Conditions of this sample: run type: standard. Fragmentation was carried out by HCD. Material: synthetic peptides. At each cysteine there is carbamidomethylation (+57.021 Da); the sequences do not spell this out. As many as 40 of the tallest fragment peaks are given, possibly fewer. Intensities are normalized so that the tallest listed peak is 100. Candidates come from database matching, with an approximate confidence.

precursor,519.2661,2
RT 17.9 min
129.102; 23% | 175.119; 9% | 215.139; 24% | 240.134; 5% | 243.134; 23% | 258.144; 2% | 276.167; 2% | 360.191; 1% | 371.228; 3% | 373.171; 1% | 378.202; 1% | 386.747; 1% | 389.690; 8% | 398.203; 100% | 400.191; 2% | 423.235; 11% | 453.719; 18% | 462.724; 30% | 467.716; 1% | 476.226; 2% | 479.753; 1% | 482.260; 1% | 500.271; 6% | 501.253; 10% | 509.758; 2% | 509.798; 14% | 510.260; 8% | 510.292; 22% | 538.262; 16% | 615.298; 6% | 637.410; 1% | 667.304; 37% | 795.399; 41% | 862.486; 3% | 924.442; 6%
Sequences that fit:
1. LEKEDFTR (confidence 99%)
Mods: none
Elemental formula: C45H72N12O16
Precursor mass error: -1.2 ppm
Neutral mass: 1036.518 Da
Fragment ions: 175.119 -> y_1, 215.139 -> a_2, 240.134 -> internal EK-H2O, 243.134 -> b_2, 258.144 -> internal EK, 276.167 -> y_2, 371.228 -> b_3, 373.171 -> b_6-NH3^2, 389.690 -> y_6-NH3^2, 398.203 -> y_6^2, 423.235 -> y_3, 453.719 -> y_7-H2O^2, 462.724 -> y_7^2, 482.260 -> b_4-H2O, 500.271 -> b_4, 510.260 -> p-H2O^2, 538.262 -> y_4, 615.298 -> b_5, 667.304 -> y_5, 795.399 -> y_6, 924.442 -> y_7